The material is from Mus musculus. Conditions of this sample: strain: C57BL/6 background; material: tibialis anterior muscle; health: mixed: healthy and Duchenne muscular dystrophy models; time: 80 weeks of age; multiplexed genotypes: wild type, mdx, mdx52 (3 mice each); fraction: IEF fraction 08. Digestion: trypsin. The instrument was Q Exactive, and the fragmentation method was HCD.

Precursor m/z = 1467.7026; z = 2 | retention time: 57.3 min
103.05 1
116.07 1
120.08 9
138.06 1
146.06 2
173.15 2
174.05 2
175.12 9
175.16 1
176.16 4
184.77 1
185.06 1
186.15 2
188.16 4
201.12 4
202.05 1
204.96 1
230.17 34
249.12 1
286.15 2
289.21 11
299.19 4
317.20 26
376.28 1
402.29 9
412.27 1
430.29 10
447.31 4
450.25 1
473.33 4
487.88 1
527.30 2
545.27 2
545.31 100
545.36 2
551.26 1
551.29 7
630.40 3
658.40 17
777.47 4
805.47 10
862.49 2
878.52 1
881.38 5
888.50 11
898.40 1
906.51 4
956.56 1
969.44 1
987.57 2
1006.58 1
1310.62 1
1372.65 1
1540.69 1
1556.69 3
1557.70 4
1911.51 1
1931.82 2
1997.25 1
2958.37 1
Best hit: [+229.1629]-SLDIFTVGGSGDGEVTNSAW[+31.9898]ETFQR, probability 0.85
Precursor error: +0.8 ppm; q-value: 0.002; Protein match: Laminin subunit beta-1 (Lamb1, P02469); Observed mass: 2933.391 Da
Ion assignments: 175.12 y1; 450.25 y3; 551.29 y4; 898.40 y6; 969.44 y7; 1556.69 y13; 317.20 b1; 430.29 b2; 545.31 b3; 658.40 b4; 805.47 b5; 906.51 b6; 286.15 y2-NH3; 881.38 y6-NH3; 412.27 b2-H2O; 527.30 b3-H2O; 888.50 b6-H2O; 987.57 b7-H2O; 289.21 a1; 402.29 a2; 630.40 a4; 777.47 a5; 878.52 a6; 201.12 internal TV; 249.12 internal FT; 120.08 imm F; 230.17 intact tag; 1557.70 y13 isotope